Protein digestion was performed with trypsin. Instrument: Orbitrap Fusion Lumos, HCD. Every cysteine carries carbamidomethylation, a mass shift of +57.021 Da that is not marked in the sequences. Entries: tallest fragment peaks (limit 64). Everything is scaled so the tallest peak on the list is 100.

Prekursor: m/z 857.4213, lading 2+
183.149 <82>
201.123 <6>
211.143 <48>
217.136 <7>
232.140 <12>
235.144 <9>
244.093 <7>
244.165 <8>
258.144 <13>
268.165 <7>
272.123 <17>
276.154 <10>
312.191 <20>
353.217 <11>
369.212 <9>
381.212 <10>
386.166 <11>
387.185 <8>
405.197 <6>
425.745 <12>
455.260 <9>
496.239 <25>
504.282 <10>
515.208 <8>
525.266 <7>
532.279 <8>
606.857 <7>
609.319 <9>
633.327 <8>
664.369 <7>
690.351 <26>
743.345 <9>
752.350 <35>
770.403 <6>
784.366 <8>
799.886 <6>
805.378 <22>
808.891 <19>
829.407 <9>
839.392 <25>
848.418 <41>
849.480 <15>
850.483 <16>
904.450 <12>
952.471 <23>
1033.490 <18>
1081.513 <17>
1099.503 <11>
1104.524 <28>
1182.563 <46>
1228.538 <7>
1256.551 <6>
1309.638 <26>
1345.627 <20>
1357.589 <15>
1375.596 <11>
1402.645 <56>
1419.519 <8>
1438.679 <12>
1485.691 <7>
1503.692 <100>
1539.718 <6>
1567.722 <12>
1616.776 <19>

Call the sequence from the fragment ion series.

Precursor m/z 857.4213, charge 2+, neutral mass 1712.828 Da.

With water plus a proton (19.018) as the starting point, the y ladder from the C-terminus reads:
y2 276.154: +257.136 = tentatively A + W, or E + K, or R + T, order unknown
y3 405.197: +129.043 = E
y ion 839.392: +434.195 = a gap that this step does not resolve
y ion 952.471: +113.079 = L/I
y ion 1081.513: +129.042 = E
y ion 1182.563: +101.050 = T
y ion 1345.627: +163.064 = Y
y ion 1402.645: +57.018 = G
y ion 1503.692: +101.047 = T
y ion 1616.776: +113.084 = L/I
How far from the last y ion to MH+? 97.06 = P

b series (read from the N-terminus; start 1.007, a proton):
b2 211.143: +210.136 = tentatively L/I + P, order unknown
b3 312.191: +101.048 = T
b4 369.212: +57.021 = G
b5 532.279: +163.067 = Y
b6 633.327: +101.048 = T
b ion 1309.638: +676.311 = a gap that this step does not resolve
b ion 1438.679: +129.041 = E
b ion 1567.722: +129.043 = E
Going from the last b ion to the whole peptide (MH+ minus water): 128.10 = K

Partial sequence: PLTGYTEL(434.195 Da)EEK. Each L may be isoleucine.

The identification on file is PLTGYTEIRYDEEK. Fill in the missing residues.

Gap 434.195 -> RYD (434.191)
The whole peptide comes to 1712.826 Da, against 1712.828 measured.

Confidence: confident
Matched peaks: [(183.149, "a(2)"), (211.143, "b(2)"), (258.144, "y(2)-H2O"), (276.154, "y(2)"), (312.191, "b(3)"), (369.212, "b(4)"), (387.185, "y(3)-H2O"), (405.197, "y(3)"), (504.282, "a(5)"), (532.279, "b(5)"), (633.327, "b(6)"), (743.345, "y(12)-H2O^2+"), (752.350, "y(12)^2+"), (784.366, "b(13)^2+"), (799.886, "y(13)-H2O^2+"), (808.891, "y(13)^2+"), (839.392, "y(6)"), (848.418, "prec-H2O^2+"), (952.471, "y(7)"), (1081.513, "y(8)"), (1182.563, "y(9)"), (1309.638, "b(11)"), (1345.627, "y(10)"), (1402.645, "y(11)"), (1438.679, "b(12)"), (1485.691, "y(12)-H2O"), (1503.692, "y(12)"), (1539.718, "a(13)"), (1567.722, "b(13)"), (1616.776, "y(13)")]